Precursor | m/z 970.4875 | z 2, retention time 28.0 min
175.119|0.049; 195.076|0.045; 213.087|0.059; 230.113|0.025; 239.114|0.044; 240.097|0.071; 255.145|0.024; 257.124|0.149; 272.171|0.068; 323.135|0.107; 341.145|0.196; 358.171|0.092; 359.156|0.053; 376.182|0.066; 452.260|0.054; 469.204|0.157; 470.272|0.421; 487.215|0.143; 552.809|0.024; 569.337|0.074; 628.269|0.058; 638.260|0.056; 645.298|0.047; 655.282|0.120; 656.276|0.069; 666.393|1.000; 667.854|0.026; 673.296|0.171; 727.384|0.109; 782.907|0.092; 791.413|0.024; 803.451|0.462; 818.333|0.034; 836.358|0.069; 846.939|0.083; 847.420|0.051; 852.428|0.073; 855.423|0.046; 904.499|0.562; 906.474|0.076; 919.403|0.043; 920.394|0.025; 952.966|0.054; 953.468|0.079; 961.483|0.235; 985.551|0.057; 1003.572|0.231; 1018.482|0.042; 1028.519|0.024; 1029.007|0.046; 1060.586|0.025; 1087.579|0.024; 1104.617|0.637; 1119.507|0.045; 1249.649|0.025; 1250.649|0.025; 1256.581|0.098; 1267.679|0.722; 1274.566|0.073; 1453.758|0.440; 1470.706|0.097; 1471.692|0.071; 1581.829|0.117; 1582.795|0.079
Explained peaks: [(175.12, "y1 +R"), (272.17, "y2 +P"), (470.27, "y4 +PT"), (569.34, "y5 +V"), (666.39, "y6 +P"), (803.45, "y7 +H"), (904.50, "y8 +T"), (1003.57, "y9 +V"), (1104.62, "y10 +T"), (552.81, "y10^2"), (1267.68, "y11 +Y"), (1453.76, "y12 +W"), (727.38, "y12^2"), (1581.83, "y13 +Q"), (791.41, "y13^2"), (359.16, "b3 +ETQ"), (487.22, "b4 +Q"), (673.30, "b5 +W"), (836.36, "b6 +Y"), (1470.71, "b12"), (255.15, "y2-NH3"), (452.26, "y4-H2O"), (985.55, "y9-H2O"), (1250.65, "y11-NH3"), (213.09, "b2-H2O"), (341.15, "b3-H2O"), (469.20, "b4-H2O"), (655.28, "b5-H2O"), (919.40, "b7-H2O"), (1119.51, "b9-H2O"), (1256.58, "b10-H2O"), (645.30, "a5"), (961.48, "p-H2O^2"), (230.11, "int. TQ"), (239.11, "int. TH"), (257.12, "int. QQ"), (358.17, "int. TQQ")]
Proposed peptide: ETQQWYTVTHPVPTPR - confident, 99%
Modified residues: none
Theoretical neutral mass: 1938.9588 Da
Bonds covered: 12 of 15
Taxon: Homo sapiens
Observed mass: 1938.960 Da
Order not shown by the fragments: E1-Q3, P13-T14

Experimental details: This one is from Homo sapiens. Sample details: run type: fraction series; strain: MHCC97H; material: cells; health: hepatocellular carcinoma; method: Q Exactive, data-dependent LC-MS/MS; fraction: fraction 7. Fragmentation = HCD.